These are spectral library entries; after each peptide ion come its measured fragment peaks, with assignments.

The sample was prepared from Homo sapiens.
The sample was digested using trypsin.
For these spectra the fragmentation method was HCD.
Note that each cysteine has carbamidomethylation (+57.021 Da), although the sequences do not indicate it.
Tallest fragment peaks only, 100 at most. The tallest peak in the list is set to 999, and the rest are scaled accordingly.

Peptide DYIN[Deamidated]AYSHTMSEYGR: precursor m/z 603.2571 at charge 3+
    110.072|39 <H immonium>
    129.103|20
    136.076|214 <Y immonium>
    146.061|15
    147.113|13
    159.077|22 <N[Deamidated]A-28 internal>
    164.083|14
    175.119|38 <y1>
    185.165|18
    187.072|25 <N[Deamidated]A internal>
    188.072|16
    191.082|28
    206.082|22
    207.113|11
    213.161|18
    225.099|34 <SH internal>
    229.119|22 <IN[Deamidated] internal>
    232.141|21 <y2>
    233.093|46
    242.151|33
    249.161|29
    251.103|999 <a2>
    261.087|19 <b2-18>
    279.098|380 <b2>
    300.156|23 <IN[Deamidated]A internal>
    305.113|23
    326.144|12 <SHT internal>
    340.140|22
    346.177|18
    350.134|29 <N[Deamidated]AY internal>
    392.185|28 <b3>
    395.204|75 <y3>
    419.156|11
    435.225|19
    437.166|12 <N[Deamidated]AYS internal>
    447.228|12
    481.713|89 <y8-18^2>
    490.718|106 <y8^2>
    516.582|17
    524.247|31 <y4>
    525.229|68 <y9-18^2>
    528.222|18
    534.232|114 <y9^2>
    537.246|13
    546.239|16
    556.215|25
    574.228|37
    596.280|41
    606.760|41 <y10-18^2>
    611.280|103 <y5>
    615.766|104 <y10^2>
    642.279|37 <y11-18^2>
    645.816|27
    651.284|164 <y11^2>
    657.266|15
    671.320|27
    675.276|29
    687.308|13
    690.787|24
    699.793|167 <y12-18^2>
    708.304|18
    708.797|619 <y12^2>
    718.393|11
    719.347|53
    742.319|161 <y6>
    756.333|72 <y13-18^2>
    762.401|15
    765.340|253 <y13^2>
    774.374|12
    774.867|27
    783.372|12
    783.877|16
    799.373|20
    805.429|20
    825.353|23 <y7-18>
    843.367|268 <y7>
    906.484|12
    962.436|30
    963.427|16
    980.427|120 <y8>
    992.511|11
    993.511|13
    1022.397|18
    1049.434|22
    1067.461|154 <y9>
    1191.549|13
    1230.529|39 <y10>
Estimated confidence: confident

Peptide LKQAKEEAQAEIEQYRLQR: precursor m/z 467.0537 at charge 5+
    129.066|88
    129.102|406
    130.050|79
    136.075|19 <Y immonium>
    155.081|51
    173.092|50 <EA-28 internal>
    175.119|130 <y1>
    183.076|39 <EA-18 internal>
    184.061|28
    195.113|36
    197.128|88
    197.164|34
    200.103|73 <QA internal>
    201.087|126 <EA internal>
    215.139|70 <EI-28 internal>
    225.123|24 <EI-18 internal>
    240.098|31
    241.082|30 <EE-18 internal>
    242.186|214 <b2>
    243.134|37 <EI internal>
    259.091|27 <EE internal>
    286.151|23 <y2-17>
    286.685|21 <y4^2>
    303.177|40 <y2>
    311.134|23 <EAQ-18 internal>
    311.171|32
    312.119|26
    328.196|17 <KQA internal>
    329.144|18 <EAQ internal>
    330.126|29
    356.192|52
    368.217|75 <y5^2>
    370.245|78 <b3>
    414.235|47 <b7^2>
    414.731|24
    416.263|67 <y3>
    422.203|24
    423.241|34
    423.736|34 <y6-17^2>
    424.258|32 <b4-17>
    432.246|304 <y6^2>
    439.230|18
    440.219|33
    440.749|51 <b8-18^2>
    441.284|158 <b4>
    449.754|141 <b8^2>
    458.269|190
    479.248|17
    487.762|124 <y7-18^2>
    488.757|39
    496.767|623 <y7^2>
    504.775|28 <b9-18^2>
    505.270|72 <b9-17^2>
    513.783|137 <b9^2>
    526.792|28
    529.258|18
    531.784|23
    535.301|42
    540.295|21 <b10-18^2>
    540.791|61 <b10-17^2>
    549.301|113 <b10^2>
    553.309|999 <y8^2>
    555.333|33 <y4-17>
    559.265|18
    569.258|38
    569.377|45 <b5>
    586.281|48
    596.305|22
    599.823|21
    600.316|18
    604.818|20 <b11-18^2>
    605.313|43 <b11-17^2>
    608.825|254 <y9-18^2>
    613.823|88 <b11^2>
    617.830|328 <y9^2>
    622.283|25
    635.338|121
    639.307|35
    640.297|52
    653.349|298 <y10^2>
    657.319|123
    674.344|39
    680.406|20 <b6-18>
    698.417|26 <b6>
    718.403|40 <y5-17>
    750.340|19
    751.328|19
    767.377|20
    768.352|41
    785.396|42
    786.366|28
    818.420|21
    827.457|30 <b7>
    839.392|19
    846.455|30 <y6-17>
    856.417|26
    898.494|29 <b8>
    931.512|31
    932.491|18
    975.509|29 <y7-17>
Estimated confidence: confident